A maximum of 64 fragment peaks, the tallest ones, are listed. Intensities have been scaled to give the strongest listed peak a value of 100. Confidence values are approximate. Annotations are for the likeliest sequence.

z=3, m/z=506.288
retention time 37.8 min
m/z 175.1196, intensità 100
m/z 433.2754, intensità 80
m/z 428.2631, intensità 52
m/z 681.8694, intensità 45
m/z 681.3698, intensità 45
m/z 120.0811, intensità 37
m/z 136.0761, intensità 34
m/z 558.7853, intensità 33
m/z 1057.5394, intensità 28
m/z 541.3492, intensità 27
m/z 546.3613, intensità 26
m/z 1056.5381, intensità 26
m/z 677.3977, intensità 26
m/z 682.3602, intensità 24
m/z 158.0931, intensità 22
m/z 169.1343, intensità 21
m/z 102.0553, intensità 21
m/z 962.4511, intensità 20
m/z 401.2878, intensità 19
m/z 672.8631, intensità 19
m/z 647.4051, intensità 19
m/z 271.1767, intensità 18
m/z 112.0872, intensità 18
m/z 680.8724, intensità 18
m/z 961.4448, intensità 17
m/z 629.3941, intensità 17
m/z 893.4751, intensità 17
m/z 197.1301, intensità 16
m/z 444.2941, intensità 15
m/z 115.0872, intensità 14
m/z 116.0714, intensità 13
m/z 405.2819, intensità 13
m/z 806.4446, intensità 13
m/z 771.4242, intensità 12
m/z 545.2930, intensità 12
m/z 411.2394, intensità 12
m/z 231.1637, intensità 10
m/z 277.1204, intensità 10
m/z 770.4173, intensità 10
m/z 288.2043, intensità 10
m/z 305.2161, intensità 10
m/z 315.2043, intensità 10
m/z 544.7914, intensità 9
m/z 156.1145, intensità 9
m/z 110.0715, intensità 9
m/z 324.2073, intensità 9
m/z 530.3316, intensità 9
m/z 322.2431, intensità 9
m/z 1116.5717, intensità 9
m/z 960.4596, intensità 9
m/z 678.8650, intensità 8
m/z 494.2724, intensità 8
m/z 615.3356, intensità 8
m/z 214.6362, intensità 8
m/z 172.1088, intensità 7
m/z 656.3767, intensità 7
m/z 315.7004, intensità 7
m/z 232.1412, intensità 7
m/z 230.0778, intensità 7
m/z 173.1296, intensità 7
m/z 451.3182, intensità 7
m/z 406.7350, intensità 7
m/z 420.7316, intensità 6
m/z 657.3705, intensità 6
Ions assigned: 175.12: y1, 288.20: y2, 401.29: y3, 530.33: y4, 677.40: y5, 806.44: y6, 893.48: y7, 1056.54: y8, 231.16: b1(2+), 420.73: b4(2+), 494.27: b5(2+), 1116.57: b6, 558.79: b6(2+), 615.34: b7(2+), 158.09: y1-NH3, 271.18: y2-NH3, 102.06: imm(E), 112.09: imm(R-NH3), 120.08: imm(F), 136.08: imm(Y), 305.22: tag ion, 1057.54: y8+i
ID: [+304.2071]-RYSEFELLR, high, 99%
Mods: a TMTpro tag on the N-terminus
Elemental formula: C63[13C]7H110N16[15N]2O19
Intensity explained: 41%
Bond coverage: 8 of 8
Observed mass: 1515.842 Da
Order not shown by the fragments: none

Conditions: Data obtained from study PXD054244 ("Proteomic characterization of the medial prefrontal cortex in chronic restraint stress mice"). The sample derives from Mus musculus. Sample conditions: material: medial prefrontal cortex. Proteolysis was carried out with trypsin. Mass spectrometer used: Orbitrap Fusion Lumos.